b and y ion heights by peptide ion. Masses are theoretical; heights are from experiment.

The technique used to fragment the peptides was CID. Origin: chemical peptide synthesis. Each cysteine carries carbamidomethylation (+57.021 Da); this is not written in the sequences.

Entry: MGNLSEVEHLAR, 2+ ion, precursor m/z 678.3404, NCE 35
246.156 ... 6% = y2
303.112 ... 22% = b3
359.240 ... 9% = y3
416.196 ... 7% = b4
427.230 ... 1% = y7++
470.746 ... 4% = y8++
496.299 ... 31% = y4
503.228 ... 4% = b5
527.288 ... 8% = y9++
555.766 ... 5% = b10++
584.309 ... 16% = y10++
612.820 ... 21% = y11++
625.342 ... 41% = y5
632.271 ... 5% = b6
724.410 ... 38% = y6
731.339 ... 4% = b7
853.453 ... 41% = y7
860.382 ... 4% = b8
940.485 ... 100% = y8
997.441 ... 10% = b9
1053.569 ... 12% = y9
1110.525 ... 12% = b10
1167.612 ... 2% = y10
1181.562 ... 10% = b11
1224.633 ... 3% = y11

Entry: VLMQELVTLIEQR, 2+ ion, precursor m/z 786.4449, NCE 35
303.178 ... 18% = y2
344.200 ... 2% = b3
432.220 ... 64% = y3
472.259 ... 4% = b4
545.304 ... 76% = y4
601.301 ... 13% = b5
614.848 ... 6% = y10++
658.388 ... 37% = y5
680.369 ... 23% = y11++
714.385 ... 29% = b6
736.911 ... 1% = y12++
759.436 ... 100% = y6
813.454 ... 32% = b7
858.504 ... 50% = y7
914.502 ... 11% = b8
971.588 ... 29% = y8
1027.586 ... 28% = b9
1100.631 ... 20% = y9
1140.670 ... 39% = b10
1228.690 ... 11% = y10
1269.712 ... 8% = b11
1359.730 ... 5% = y11
1397.771 ... 2% = b12

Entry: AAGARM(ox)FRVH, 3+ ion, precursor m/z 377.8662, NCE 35
143.081 ... 7% = b2
156.077 ... 4% = y1
353.179 ... 1% = y5++
427.241 ... 8% = b5
431.229 ... 2% = y6++
439.227 ... 3% = b8++
466.748 ... 3% = y7++
488.761 ... 5% = b9++
495.259 ... 100% = y8++
530.777 ... 30% = y9++

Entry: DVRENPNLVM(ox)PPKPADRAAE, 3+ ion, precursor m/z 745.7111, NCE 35
413.196 ... 12% = b7++
429.227 ... 8% = y8++
446.236 ... 15% = y4
469.738 ... 27% = b8++
477.754 ... 4% = y9++
519.272 ... 12% = b9++
526.280 ... 100% = y10++
592.790 ... 12% = b10++
599.798 ... 23% = y11++
614.289 ... 15% = b5
649.332 ... 15% = y12++
689.843 ... 4% = b12++
711.342 ... 4% = b6
729.353 ... 38% = y7
811.422 ... 8% = y15++
825.385 ... 12% = b7
895.449 ... 8% = b16++
938.469 ... 23% = b8
954.500 ... 19% = y9
1009.018 ... 8% = b18++
1037.537 ... 35% = b9
1051.553 ... 77% = y10
1184.573 ... 31% = b10
1198.589 ... 8% = y11

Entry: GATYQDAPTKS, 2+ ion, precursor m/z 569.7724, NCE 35
230.114 ... 3% = b3
234.145 ... 5% = y2
335.193 ... 3% = y3
393.177 ... 1% = b4
432.245 ... 60% = y4
455.219 ... 2% = y8++
503.282 ... 59% = y5
505.743 ... 11% = y9++
517.251 ... 100% = b10++
521.235 ... 23% = b5
541.262 ... 14% = y10++
618.309 ... 35% = y6
636.262 ... 17% = b6
707.299 ... 39% = b7
746.368 ... 3% = y7
804.352 ... 4% = b8
905.400 ... 30% = b9
1010.479 ... 4% = y9
1033.495 ... 2% = b10

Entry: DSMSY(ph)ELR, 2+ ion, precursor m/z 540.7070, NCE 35
175.119 ... 8% = y1
203.066 ... 5% = b2
288.203 ... 16% = y2
334.107 ... 6% = b3
374.157 ... 6% = y5++
417.246 ... 9% = y3
421.139 ... 12% = b4
439.678 ... 92% = y6++
483.194 ... 11% = y7++
660.275 ... 32% = y4
664.168 ... 2% = b5
747.307 ... 100% = y5
793.211 ... 6% = b6
878.348 ... 21% = y6
906.295 ... 8% = b7

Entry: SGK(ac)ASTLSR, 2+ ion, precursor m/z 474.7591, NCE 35
175.119 ... 4% = y1
262.151 ... 15% = y2
315.166 ... 74% = b3
375.235 ... 10% = y3
386.203 ... 37% = b4
402.732 ... 47% = y7++
431.243 ... 6% = y8++
563.315 ... 64% = y5
574.283 ... 2% = b6
634.352 ... 100% = y6
687.367 ... 6% = b7
774.399 ... 2% = b8
804.457 ... 2% = y7

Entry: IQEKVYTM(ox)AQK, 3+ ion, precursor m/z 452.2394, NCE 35
147.113 ... 2% = y1
242.150 ... 18% = b2
297.649 ... 2% = y5++
299.682 ... 1% = b5++
346.208 ... 3% = y3
371.193 ... 3% = b3
379.181 ... 5% = y6++
381.213 ... 4% = b6++
428.715 ... 5% = y7++
431.737 ... 19% = b7++
493.244 ... 15% = y4
499.287 ... 2% = b4
505.255 ... 2% = b8++
540.773 ... 9% = b9++
557.284 ... 100% = y9++
594.292 ... 15% = y5
598.356 ... 4% = b5
604.803 ... 9% = b10++
621.313 ... 76% = y10++
757.355 ... 8% = y6
761.419 ... 1% = b6
856.423 ... 4% = y7

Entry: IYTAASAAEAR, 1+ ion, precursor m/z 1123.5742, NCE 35
446.236 ... 20% = y4
517.273 ... 35% = y5
520.277 ... 27% = b5
604.305 ... 69% = y6
675.342 ... 64% = y7
678.346 ... 29% = b7
746.379 ... 100% = y8
847.427 ... 88% = y9
878.425 ... 33% = b9
949.463 ... 57% = b10
1010.490 ... 40% = y10

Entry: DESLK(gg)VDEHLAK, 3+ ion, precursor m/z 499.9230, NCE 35
218.150 ... 2% = y2
245.077 ... 14% = b2
299.171 ... 3% = y5++
331.234 ... 1% = y3
332.109 ... 3% = b3
356.685 ... 4% = y6++
406.219 ... 6% = y7++
445.193 ... 1% = b4
468.293 ... 3% = y4
527.288 ... 19% = y8++
584.267 ... 21% = b9++
597.336 ... 3% = y5
627.346 ... 100% = y10++
676.328 ... 4% = b11++
687.331 ... 2% = b5
691.867 ... 5% = y11++
712.362 ... 5% = y6
786.399 ... 1% = b6
811.431 ... 3% = y7
901.426 ... 1% = b7

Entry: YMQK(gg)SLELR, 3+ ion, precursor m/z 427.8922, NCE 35
175.119 ... 4% = y1
209.126 ... 1% = y3++
265.668 ... 7% = y4++
288.203 ... 22% = y2
295.111 ... 15% = b2
309.184 ... 4% = y5++
333.157 ... 12% = b4++
376.673 ... 11% = b5++
417.246 ... 100% = y3
433.215 ... 3% = b6++
494.283 ... 30% = y7++
497.737 ... 7% = b7++
530.330 ... 30% = y4
554.279 ... 4% = b8++
559.803 ... 13% = y8++
617.362 ... 17% = y5
665.308 ... 4% = b4
752.340 ... 4% = b5

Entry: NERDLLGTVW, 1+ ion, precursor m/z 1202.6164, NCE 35
400.194 ... 9% = b3
462.235 ... 2% = y4
515.221 ... 35% = b4
575.319 ... 2% = y5
628.305 ... 7% = b5
741.389 ... 9% = b6
798.410 ... 8% = b7
899.458 ... 21% = b8
959.531 ... 100% = y8
998.527 ... 54% = b9
1088.573 ... 13% = y9